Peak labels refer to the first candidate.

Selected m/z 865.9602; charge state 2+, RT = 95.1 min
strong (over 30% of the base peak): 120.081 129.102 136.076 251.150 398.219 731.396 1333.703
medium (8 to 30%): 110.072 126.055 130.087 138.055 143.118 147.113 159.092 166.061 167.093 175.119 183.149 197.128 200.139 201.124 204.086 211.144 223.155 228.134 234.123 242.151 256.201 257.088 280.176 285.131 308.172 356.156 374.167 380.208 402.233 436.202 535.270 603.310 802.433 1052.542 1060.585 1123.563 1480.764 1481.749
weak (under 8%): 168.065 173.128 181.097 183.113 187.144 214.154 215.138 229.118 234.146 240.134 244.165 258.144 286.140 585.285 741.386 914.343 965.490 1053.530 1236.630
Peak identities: [(110.072, "immonium H"), (120.081, "immonium F"), (129.102, "y1-H2O"), (130.087, "y1-NH3"), (136.076, "immonium Y"), (147.113, "y1"), (183.149, "internal PL-CO"), (197.128, "internal PV"), (211.144, "internal PL"), (223.155, "a2"), (251.150, "b2"), (380.208, "b3-H2O"), (398.219, "b3"), (436.202, "y4"), (535.270, "y5"), (585.285, "internal PVVSSD"), (603.310, "internal PLASYA"), (731.396, "y7"), (802.433, "y8"), (965.490, "y9"), (1052.542, "y10"), (1123.563, "y11"), (1236.630, "y12"), (1333.703, "y13"), (1480.764, "y14")]
Potential peptides:
1. IHFPLASYAPVVSSDK, probability 99%
Mods: none; Monoisotopic mass: 1729.9039 Da; Mass error: +1.1 ppm; Share of listed intensity explained: 61%; Cleavages seen: 11 of 15; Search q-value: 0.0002; Observed mass: 1729.906 Da; Order not shown by the fragments: I1-H2, P10-V11, S13-D15

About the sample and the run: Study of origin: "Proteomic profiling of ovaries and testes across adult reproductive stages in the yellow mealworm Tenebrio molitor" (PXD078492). Sampled organism(s): Tenebrio molitor. Experimental condition: material: ovary; time: 1 days post-eclosion. The digesting enzyme was trypsin. Instrument: Q Exactive HF, HCD.